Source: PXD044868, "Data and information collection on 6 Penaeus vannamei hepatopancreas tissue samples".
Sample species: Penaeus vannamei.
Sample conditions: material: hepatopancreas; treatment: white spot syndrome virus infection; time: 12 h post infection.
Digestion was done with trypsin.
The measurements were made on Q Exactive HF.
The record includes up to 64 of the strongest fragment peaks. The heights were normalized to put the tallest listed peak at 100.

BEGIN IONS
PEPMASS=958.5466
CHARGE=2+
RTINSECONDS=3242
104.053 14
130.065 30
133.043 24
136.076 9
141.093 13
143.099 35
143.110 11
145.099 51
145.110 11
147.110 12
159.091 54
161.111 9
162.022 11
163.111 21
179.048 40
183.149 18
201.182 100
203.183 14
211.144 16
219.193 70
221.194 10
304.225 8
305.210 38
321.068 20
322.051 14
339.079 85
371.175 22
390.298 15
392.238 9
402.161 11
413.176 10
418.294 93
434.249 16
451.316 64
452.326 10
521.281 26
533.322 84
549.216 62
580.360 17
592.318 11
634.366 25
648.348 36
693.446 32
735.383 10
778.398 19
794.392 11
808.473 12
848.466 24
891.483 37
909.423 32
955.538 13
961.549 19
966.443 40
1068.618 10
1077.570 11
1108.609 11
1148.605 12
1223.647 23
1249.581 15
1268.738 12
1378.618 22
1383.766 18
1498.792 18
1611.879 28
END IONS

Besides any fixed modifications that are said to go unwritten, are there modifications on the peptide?
Yes. Modification list: an iTRAQ 8-plex tag on the N-terminus, deamidation on N2 and an iTRAQ 8-plex tag on K11.

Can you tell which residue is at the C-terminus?
It is lysine (K).

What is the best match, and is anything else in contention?
[iTRAQ8plex]-IN[Deamidated]DSILFDLEK[iTRAQ8plex]
Conf.: 99%

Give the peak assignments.
305.210 (tag ion), 390.298 (a1), 418.294 (b1), 451.316 (y1), 533.322 (b2), 580.360 (y2), 648.348 (b3), 693.446 (y3), 735.383 (b4), 808.473 (y4), 848.466 (b5), 955.538 (y5), 961.549 (b6), 1068.618 (y6), 1108.609 (b7), 1223.647 (b8), 1268.738 (y8), 1383.766 (y9), 1498.792 (y10)

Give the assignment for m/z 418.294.
m/z: 418.294 | Ion: b1 | Description: the first residue (I), charge 1+

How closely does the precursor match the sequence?
The theoretical m/z is 958.5455, which gives an error of +1.2 ppm.

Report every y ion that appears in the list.
y1, y2, y3, y4, y5, y6, y8, y9 and y10.